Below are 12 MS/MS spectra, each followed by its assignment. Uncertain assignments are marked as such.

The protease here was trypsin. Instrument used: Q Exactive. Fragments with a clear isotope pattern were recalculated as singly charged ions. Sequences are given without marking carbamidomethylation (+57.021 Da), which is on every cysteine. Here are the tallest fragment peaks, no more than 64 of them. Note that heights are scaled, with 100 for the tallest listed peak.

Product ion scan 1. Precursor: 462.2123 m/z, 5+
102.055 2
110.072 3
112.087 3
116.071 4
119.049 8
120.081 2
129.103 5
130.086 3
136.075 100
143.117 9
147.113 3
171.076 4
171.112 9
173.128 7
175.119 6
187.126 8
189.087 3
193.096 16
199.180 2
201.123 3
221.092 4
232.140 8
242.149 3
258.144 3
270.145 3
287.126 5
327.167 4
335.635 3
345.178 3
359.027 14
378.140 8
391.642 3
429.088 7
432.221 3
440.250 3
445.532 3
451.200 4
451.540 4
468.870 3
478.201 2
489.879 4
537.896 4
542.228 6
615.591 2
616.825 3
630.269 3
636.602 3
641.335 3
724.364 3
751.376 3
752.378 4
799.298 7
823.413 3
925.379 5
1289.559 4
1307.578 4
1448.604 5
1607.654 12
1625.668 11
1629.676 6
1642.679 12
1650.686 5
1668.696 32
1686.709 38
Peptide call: no confident match

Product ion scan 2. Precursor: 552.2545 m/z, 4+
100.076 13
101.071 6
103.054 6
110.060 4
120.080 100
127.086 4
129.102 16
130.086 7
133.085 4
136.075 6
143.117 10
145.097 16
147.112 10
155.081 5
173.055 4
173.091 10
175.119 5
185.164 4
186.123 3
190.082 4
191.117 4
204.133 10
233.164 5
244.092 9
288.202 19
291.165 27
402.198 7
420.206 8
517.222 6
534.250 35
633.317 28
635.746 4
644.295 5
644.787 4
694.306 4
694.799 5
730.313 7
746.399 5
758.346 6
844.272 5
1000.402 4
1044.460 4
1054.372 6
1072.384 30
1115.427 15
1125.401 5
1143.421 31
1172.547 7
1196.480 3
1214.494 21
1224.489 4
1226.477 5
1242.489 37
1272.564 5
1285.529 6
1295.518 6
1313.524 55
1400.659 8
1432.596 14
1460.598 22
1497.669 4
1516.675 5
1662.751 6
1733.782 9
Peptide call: ATDGQAFDLDAVAFLVNESGK + a calcium ion in place of two protons (+37.947 Da) (site open) (confidence 90%)
Peak identities: 120.080: immonium F; 1313.524: b(13); 1242.489: b(12); 534.250: y(5); 1143.421: b(11); 1072.384: b(10); 633.317: y(6); 291.165: y(3); 1460.598: b(14); 1214.494: a(12); 145.097: a(2); 129.102: y(1)-H2O; 1115.427: a(11); 1432.596: a(14); 147.112: y(1); 173.091: b(2); 204.133: y(2); 1733.782: y(16); 244.092: int. NE; 1400.659: y(13); 420.206: y(4); 402.198: y(4)-H2O; 130.086: y(1)-NH3; 758.346: y(14)²⁺; 1295.518: b(13)-H2O; 1662.751: y(15); 517.222: y(5)-NH3; 1054.372: b(10)-H2O; 101.071: immonium Q; 1285.529: a(13); 644.295: y(12)²⁺; 746.399: y(7); 1125.401: b(11)-H2O; 155.081: b(2)-H2O; 173.055: int. DG; 1224.489: b(12)-H2O; 1497.669: y(14)-H2O; 186.123: y(2)-H2O

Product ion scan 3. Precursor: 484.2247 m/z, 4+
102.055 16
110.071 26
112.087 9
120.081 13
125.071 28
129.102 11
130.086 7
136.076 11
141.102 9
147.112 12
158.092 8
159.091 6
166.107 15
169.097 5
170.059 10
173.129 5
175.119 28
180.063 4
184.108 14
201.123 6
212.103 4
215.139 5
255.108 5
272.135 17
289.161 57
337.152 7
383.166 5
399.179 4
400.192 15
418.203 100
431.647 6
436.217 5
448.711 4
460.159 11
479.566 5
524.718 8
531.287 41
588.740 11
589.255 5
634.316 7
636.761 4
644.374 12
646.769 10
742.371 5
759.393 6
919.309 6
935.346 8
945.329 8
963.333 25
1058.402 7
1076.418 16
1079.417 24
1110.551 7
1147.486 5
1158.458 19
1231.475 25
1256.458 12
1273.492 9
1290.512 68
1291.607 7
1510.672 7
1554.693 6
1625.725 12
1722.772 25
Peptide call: NPPAGEEETLVDLLENR with a calcium ion in place of two protons (+37.947 Da); the site is not settled (confidence 90%)
Peak identities: 418.203: y(3); 1290.512: b(12); 289.161: y(2); 531.287: y(4); 175.119: y(1); 963.333: b(9); 1722.772: y(15); 1158.458: b(11)-NH3; 272.135: y(2)-NH3; 1076.418: b(10); 102.055: immonium E; 400.192: y(3)-H2O; 184.108: a(2); 644.374: y(5); 1625.725: y(14); 1273.492: b(12)-NH3; 112.087: immonium R-NH3; 141.102: int. PA-CO; 945.329: b(9)-H2O; 935.346: a(9); 158.092: y(1)-NH3; 1058.402: b(10)-H2O; 1554.693: y(13); 759.393: y(6); 169.097: int. PA; 742.371: y(6)-NH3; 215.139: int. TL; 212.103: b(2)

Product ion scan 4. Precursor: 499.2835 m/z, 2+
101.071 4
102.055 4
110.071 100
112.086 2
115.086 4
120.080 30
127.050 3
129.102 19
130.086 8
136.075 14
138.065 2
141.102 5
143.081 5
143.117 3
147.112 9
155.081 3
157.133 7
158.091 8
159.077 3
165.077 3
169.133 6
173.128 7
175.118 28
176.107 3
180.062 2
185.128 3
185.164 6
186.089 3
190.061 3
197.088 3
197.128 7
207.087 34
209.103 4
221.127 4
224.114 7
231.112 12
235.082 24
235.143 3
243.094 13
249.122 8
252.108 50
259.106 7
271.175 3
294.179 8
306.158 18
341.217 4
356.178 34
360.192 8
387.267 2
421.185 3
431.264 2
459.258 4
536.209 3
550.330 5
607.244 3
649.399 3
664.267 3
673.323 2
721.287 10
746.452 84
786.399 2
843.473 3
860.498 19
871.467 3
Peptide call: HNPVYVLR (confidence 99%)
Mods: none; Chemical formula: C46H72N14O11; Monoisotopic mass: 996.5505 Da; Mass error: +2.0 ppm; Backbone bonds with an ion: 6 of 7
Peak identities: 110.071: immonium H; 746.452: y(6); 252.108: b(2); 175.118: y(1); 235.082: b(2)-NH3; 860.498: y(7); 136.075: immonium Y; 360.192: int. PVY; 158.091: y(1)-NH3; 197.128: int. PV; 224.114: a(2); 169.133: int. PV-CO; 550.330: y(4); 459.258: int. PVYV; 649.399: y(5); 271.175: y(2)-NH3; 843.473: y(7)-NH3; 387.267: y(3); 112.086: immonium R-NH3

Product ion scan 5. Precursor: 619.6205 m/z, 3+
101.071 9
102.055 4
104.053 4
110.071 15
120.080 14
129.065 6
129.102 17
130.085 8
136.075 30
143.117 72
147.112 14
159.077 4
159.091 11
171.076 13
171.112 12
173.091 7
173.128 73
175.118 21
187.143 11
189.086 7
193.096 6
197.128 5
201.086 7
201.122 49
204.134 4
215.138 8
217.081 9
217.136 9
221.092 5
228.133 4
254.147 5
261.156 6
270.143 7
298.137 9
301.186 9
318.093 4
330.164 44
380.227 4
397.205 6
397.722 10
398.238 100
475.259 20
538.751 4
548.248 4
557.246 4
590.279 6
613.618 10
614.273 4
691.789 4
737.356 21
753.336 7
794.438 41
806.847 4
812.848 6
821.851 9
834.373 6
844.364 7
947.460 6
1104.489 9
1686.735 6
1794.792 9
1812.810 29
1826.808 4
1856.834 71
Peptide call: GITINTSHIEYDTQAR with a calcium ion in place of two protons (+37.947 Da) (unlocalised) (confidence 40%)
Peak identities: 143.117: a(2); 1856.834: prec; 136.075: immonium Y; 175.118: y(1); 475.259: y(4); 110.071: immonium H; 171.112: b(2); 613.618: prec-H2O³⁺; 101.071: immonium Q; 1104.489: b(10); 753.336: y(6); 590.279: y(5); 1686.735: y(14); 254.147: b(3)-H2O; 691.789: b(12)²⁺

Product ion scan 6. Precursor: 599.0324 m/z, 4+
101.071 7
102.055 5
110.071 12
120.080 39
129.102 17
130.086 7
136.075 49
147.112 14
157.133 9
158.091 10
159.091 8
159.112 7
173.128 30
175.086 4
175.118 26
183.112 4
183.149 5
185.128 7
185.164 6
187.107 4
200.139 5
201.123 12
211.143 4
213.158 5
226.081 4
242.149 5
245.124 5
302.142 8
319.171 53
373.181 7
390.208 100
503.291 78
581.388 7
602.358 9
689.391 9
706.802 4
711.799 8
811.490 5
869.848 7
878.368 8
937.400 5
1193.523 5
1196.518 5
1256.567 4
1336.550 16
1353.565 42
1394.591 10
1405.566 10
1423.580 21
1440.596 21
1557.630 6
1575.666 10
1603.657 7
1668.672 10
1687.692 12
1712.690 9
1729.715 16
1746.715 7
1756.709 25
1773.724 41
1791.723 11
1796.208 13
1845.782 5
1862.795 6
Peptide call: QNQPLYQINTDSYTSVLAGSR + a calcium ion in place of two protons (+37.947 Da) (site open) (confidence 90%)
Peak identities: 390.208: y(4); 503.291: y(5); 319.171: y(3); 136.075: immonium Y; 1353.565: b(11); 1773.724: b(15)-H2O; 175.118: y(1); 1423.580: b(12)-NH3; 1440.596: b(12); 1336.550: b(11)-NH3; 1687.692: b(14)-NH3; 158.091: y(1)-NH3; 1575.666: a(13); 602.358: y(6); 689.391: y(7); 157.133: int. LA-CO; 302.142: y(3)-NH3; 1603.657: b(13); 185.128: int. LA; 373.181: y(4)-NH3; 159.112: int. SV-CO; 101.071: a(1); 185.164: int. VL-CO; 245.124: y(2)-NH3; 183.149: int. PL-CO; 242.149: int. QI; 213.158: int. VL; 187.107: int. SV; 226.081: b(2)-NH3; 211.143: int. PL

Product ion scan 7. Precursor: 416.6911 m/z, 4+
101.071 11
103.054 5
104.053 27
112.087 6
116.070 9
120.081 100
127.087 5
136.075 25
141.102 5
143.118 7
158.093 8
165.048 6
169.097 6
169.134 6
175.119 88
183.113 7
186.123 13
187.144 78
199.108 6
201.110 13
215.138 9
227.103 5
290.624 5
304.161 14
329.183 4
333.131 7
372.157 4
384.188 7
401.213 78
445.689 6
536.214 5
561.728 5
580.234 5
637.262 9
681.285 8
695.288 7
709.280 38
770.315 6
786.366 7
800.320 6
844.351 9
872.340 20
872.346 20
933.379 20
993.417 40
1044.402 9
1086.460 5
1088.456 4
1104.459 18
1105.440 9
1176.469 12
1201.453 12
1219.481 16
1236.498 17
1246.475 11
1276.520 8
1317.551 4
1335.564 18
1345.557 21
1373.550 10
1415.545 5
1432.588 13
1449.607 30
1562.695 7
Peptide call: TLNVNEYIFMPER with a calcium ion in place of two protons (+37.947 Da) (unlocalised) (confidence 90%)
Peak identities: 120.081: immonium F; 175.119: y(1); 401.213: y(3); 187.144: a(2); 709.280: b(6); 1449.607: y(11); 104.053: immonium M; 136.075: immonium Y; 872.346: b(7); 1335.564: y(10); 1236.498: y(9); 1219.481: y(9)-NH3; 304.161: y(2); 1432.588: y(11)-NH3; 201.110: y(3)²⁺; 844.351: a(7); 1105.440: y(8)-NH3; 215.138: b(2); 681.285: a(6); 158.093: y(1)-NH3; 1562.695: y(12); 384.188: y(3)-NH3; 112.087: immonium R-NH3; 199.108: int. PE-CO; 227.103: int. PE; 561.728: y(8)²⁺; 1317.551: y(10)-H2O; 329.183: b(3)

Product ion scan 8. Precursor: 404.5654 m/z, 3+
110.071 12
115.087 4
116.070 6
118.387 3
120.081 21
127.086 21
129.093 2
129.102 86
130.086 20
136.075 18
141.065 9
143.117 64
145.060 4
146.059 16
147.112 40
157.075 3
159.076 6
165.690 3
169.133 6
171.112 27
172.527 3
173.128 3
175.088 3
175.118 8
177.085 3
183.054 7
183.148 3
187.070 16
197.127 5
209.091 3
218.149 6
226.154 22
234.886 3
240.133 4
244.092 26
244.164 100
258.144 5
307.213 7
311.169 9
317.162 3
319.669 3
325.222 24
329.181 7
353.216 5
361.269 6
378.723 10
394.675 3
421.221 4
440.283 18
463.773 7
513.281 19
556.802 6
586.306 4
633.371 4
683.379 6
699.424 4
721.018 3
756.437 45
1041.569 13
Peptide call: VADGLGMKPVPK (confidence 99%)
Mods: none; Chemical formula: C54H94N14O15S; Monoisotopic mass: 1210.6744 Da; Mass error: -0.0 ppm; Backbone bonds with an ion: 8 of 11
Peak identities: 244.164: y(2); 129.102: y(1)-H2O; 143.117: a(2); 756.437: y(7); 147.112: y(1); 171.112: b(2); 244.092: int. ADG; 325.222: y(3)-H2O; 226.154: y(2)-H2O; 130.086: y(1)-NH3; 440.283: y(4); 187.070: int. AD; 1041.569: y(10); 378.723: y(7)²⁺; 463.773: y(9)²⁺; 159.076: int. AD-CO; 556.802: y(11)²⁺; 169.133: int. PV-CO; 258.144: a(3); 197.127: int. PV; 699.424: y(6); 317.162: int. GMK

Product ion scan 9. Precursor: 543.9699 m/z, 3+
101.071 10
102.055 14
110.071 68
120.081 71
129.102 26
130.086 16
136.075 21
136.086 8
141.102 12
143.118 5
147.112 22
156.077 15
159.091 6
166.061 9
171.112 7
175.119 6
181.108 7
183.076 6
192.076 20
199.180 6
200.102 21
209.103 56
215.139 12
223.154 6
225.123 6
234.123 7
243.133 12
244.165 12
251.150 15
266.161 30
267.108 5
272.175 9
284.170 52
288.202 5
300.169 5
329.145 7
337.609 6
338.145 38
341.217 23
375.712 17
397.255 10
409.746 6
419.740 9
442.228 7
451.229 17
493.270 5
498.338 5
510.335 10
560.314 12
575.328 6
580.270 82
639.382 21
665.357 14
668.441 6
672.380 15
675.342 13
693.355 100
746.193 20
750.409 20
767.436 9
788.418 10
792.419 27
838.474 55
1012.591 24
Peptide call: no peptide assigned

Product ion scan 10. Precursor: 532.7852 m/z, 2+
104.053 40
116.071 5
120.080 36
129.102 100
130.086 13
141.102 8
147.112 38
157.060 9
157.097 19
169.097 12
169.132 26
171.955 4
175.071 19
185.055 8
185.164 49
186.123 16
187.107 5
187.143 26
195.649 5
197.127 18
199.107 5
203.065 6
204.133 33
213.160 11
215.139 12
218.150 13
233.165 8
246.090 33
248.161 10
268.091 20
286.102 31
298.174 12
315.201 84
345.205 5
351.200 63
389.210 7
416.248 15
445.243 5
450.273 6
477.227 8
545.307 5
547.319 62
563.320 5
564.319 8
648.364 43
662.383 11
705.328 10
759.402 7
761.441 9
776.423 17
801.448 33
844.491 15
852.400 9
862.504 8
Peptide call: GVMNVFTPAK at M+1 (confidence 99%)
Mods: none; Chemical formula: C48H78N12O13S; Monoisotopic mass: 1062.5532 Da; Backbone bonds with an ion: 8 of 9
Peak identities: 129.102: a(2); 315.201: y(3); 104.053: immonium M; 147.112: y(1); 120.080: immonium F; 157.097: b(2); 776.423: y(7); 416.248: y(4); 218.150: y(2); 130.086: y(1)-NH3; 298.174: y(3)-NH3; 662.383: y(6); 564.319: y(5) isotope; 759.402: y(7)-NH3; 545.307: y(5)-H2O; 563.320: y(5); 445.243: int. VFTP

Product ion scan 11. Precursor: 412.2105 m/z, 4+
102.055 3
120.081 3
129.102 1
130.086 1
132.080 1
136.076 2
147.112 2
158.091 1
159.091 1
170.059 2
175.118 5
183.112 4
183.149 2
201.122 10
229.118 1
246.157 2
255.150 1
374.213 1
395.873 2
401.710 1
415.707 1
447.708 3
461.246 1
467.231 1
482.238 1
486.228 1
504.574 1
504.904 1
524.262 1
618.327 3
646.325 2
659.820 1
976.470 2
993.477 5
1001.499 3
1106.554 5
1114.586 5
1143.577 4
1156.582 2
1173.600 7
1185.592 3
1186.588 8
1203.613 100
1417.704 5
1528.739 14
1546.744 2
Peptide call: unidentified

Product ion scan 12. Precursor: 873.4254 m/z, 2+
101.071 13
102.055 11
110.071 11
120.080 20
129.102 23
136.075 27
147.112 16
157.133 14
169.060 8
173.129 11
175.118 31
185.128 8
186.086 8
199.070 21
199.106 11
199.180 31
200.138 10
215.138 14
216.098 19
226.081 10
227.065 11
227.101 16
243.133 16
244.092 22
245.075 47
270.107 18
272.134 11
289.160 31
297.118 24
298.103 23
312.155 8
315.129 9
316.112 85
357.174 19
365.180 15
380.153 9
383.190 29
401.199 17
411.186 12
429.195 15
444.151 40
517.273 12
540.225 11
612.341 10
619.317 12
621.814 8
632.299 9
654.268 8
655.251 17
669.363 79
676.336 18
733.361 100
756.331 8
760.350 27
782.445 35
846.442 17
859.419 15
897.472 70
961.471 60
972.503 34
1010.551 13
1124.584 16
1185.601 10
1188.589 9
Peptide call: EDAIENIDIGGPTM[Oxidation]VR (confidence 65%) / EDAIENIDIGGP[Oxidation]TMVR (confidence 5%)
Peak identities for the first candidate: 733.361: y(7); 316.112: b(3); 669.363: y(7)-CH4SO; 897.472: y(9)-CH4SO; 961.471: y(9); 245.075: b(2); 782.445: y(8)-CH4SO; 175.118: y(1); 298.103: b(3)-H2O; 357.174: int. IEN; 676.336: y(6); 846.442: y(8); 655.251: b(6)-NH3; 401.199: a(4); 429.195: b(4); 1010.551: y(10)-CH4SO; 411.186: b(4)-H2O; 619.317: y(5); 540.225: b(5)-H2O; 102.055: a(1); 227.065: b(2)-H2O; 612.341: y(6)-CH4SO; 1188.589: y(11); 654.268: b(6)-H2O